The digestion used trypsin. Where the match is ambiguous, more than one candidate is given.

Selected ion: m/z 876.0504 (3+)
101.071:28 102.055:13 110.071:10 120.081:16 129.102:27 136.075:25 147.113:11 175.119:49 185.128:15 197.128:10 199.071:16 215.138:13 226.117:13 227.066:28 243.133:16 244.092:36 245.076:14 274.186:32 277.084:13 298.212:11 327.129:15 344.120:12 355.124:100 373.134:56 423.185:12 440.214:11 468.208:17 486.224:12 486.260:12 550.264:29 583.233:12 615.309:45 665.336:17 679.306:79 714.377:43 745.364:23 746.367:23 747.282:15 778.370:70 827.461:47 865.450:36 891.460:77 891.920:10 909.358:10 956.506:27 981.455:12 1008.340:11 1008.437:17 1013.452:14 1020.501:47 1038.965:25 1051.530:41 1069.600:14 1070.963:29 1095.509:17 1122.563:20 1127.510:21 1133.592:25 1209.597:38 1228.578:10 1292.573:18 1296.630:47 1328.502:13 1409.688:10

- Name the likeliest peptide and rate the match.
  EDQLDDEDKEEM[Oxidation]LELVEM[Oxidation]EVR
ID confidence: confident

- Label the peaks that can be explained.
  175.119 = y1; 274.186 = y2; 550.264 = y4; 679.306 = y5; 778.370 = y6; 891.460 = y7; 1020.501 = y8; 1133.592 = y9; 1013.452 = y16^2; 1070.963 = y17^2; 1127.510 = y18^2; 245.076 = b2; 373.134 = b3; 747.282 = b12^2; 615.309 = y5-64; 714.377 = y6-64; 827.461 = y7-64; 956.506 = y8-64; 981.455 = y16-64^2; 1038.965 = y17-64^2; 1095.509 = y18-64^2; 227.066 = b2-18; 355.124 = b3-18; 468.208 = b4-18; 583.233 = b5-18; 1328.502 = b11-18; 102.055 = a1; 215.138 = internal-LE-28; 243.133 = internal-LE; 244.092 = internal-DQ; 277.084 = internal-EM[Oxidation]; 101.071 = Imm-Q